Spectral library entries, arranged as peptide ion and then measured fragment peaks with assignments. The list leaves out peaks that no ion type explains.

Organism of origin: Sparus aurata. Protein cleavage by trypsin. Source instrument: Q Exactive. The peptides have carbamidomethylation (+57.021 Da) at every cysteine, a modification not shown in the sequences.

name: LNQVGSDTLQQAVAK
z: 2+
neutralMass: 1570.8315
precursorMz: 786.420
mz_array: [129.102, 130.085, 147.112, 200.139, 211.106, 218.149, 228.133, 317.217, 339.165, 356.191, 388.253, 516.315, 644.372, 663.850, 858.503, 973.531, 1060.548, 1117.578, 1216.644]
intensity_array: [67, 20, 42, 35, 18, 24, 59, 12, 22, 69, 13, 10, 15, 15, 20, 12, 9, 100, 38]
ann: ["y1-H2O", "y1-NH3", "y1", "a2", "b2-NH3", "y2", "b2", "y3", "b3-NH3", "b3", "y4", "y5", "y6", "y13-H2O++", "y8", "y9", "y10", "y11", "y12"]
Assignment confidence: 99%

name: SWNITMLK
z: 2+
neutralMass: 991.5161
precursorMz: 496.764
mz_array: [74.060, 84.081, 86.097, 87.056, 104.053, 129.102, 130.086, 147.112, 159.091, 246.123, 260.196, 274.117, 311.170, 329.181, 391.236, 492.283, 605.365, 719.409]
intensity_array: [6, 18, 100, 12, 9, 24, 8, 17, 7, 36, 7, 15, 6, 4, 4, 10, 5, 15]
ann: ["Imm-T", "Imm-K-NH3", "Imm-L/I", "Imm-N", "Imm-M", "y1-H2O", "y1-NH3", "y1", "Imm-W", "a2", "y2", "b2", "internal-NIT-H2O", "internal-NIT", "y3", "y4", "y5", "y6"]
Assignment confidence: 99%